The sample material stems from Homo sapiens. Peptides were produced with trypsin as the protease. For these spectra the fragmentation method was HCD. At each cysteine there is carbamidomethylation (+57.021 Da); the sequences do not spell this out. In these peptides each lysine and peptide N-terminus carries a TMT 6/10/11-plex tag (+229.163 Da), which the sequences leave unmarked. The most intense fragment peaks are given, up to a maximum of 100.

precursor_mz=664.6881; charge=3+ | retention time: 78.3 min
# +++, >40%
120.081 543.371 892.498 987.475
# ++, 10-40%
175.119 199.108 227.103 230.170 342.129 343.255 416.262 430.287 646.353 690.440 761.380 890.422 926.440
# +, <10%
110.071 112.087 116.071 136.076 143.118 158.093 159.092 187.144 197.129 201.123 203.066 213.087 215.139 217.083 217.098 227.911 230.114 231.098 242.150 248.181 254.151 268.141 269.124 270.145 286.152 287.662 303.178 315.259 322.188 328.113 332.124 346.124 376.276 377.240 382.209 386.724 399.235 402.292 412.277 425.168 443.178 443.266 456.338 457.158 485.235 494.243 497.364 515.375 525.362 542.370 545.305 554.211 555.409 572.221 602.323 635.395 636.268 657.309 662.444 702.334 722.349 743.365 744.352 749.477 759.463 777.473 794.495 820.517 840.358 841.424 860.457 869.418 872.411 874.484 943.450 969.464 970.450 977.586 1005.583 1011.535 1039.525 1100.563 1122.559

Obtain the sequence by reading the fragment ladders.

Precursor record: m/z 664.6881 | charge 3+ | neutral mass 1991.042 Da.

y ions read from the C-terminal end; the starting point is water plus a proton (19.018):
y1 175.119: +156.101 = R
y2 303.178: +128.059 = Q
y3 416.262: +113.084 = L/I
y4 545.305: +129.043 = E
y5 646.353: +101.048 = T
y6 761.380: +115.027 = D
y7 890.422: +129.042 = E
y8 987.475: +97.053 = P
y9 1100.563: +113.088 = L/I
The last y ion falls 891.49 short of MH+, which corresponds to a gap of unknown composition

In the b series, reading runs from the N-terminus and begins at a proton (1.007):
b1 343.255: +342.248 = L/I with the terminal +229.16
b2 430.287: +87.032 = S
b3 543.371: +113.084 = L/I
b4 690.440: +147.069 = F
b5 777.473: +87.033 = S
b6 892.498: +115.025 = D
b7 1005.583: +113.085 = L/I

The peptide matched here is LSLFSDLPEDTELQR; its mass is calculated as 1991.041 Da. The steps do not tell L from I, so the letters chosen there are not shown by the ladders.

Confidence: 0.99
Ions assigned:
- 112.087: imm(R-NH3)
- 120.081: imm(F)
- 158.093: y1-NH3+
- 175.119: y1+
- 199.108: int. PE-CO
- 201.123: int. SL
- 203.066: int. SD
- 213.087: int. TE-H2O
- 217.083: int. DT
- 227.103: int. PE
- 230.170: intact tag
- 231.098: int. TE
- 242.150: int. LQ
- 286.152: y2-NH3+
- 303.178: y2+
- 315.259: a1+
- 328.113: int. EDT-H2O
- 342.129: int. PED
- 343.255: b1+
- 346.124: int. EDT
- 399.235: y3-NH3+
- 402.292: a2+
- 412.277: b2-H2O+
- 416.262: y3+
- 430.287: b2+
- 443.178: int. PEDT
- 485.235: y8-H2O++
- 494.243: y8++
- 515.375: a3+
- 525.362: b3-H2O+
- 543.371: b3+
- 545.305: y4+
- 572.221: int. PEDTE
- 646.353: y5+
- 662.444: a4+
- 690.440: b4+
- 743.365: y6-H2O+
- 744.352: y6-NH3+
- 749.477: a5+
- 759.463: b5-H2O+
- 761.380: y6+
- 777.473: b5+
- 872.411: y7-H2O+
- 874.484: b6-H2O+
- 890.422: y7+
- 892.498: b6+
- 969.464: y8-H2O+
- 970.450: y8-NH3+
- 977.586: a7+
- 987.475: y8+
- 1005.583: b7+
- 1100.563: y9+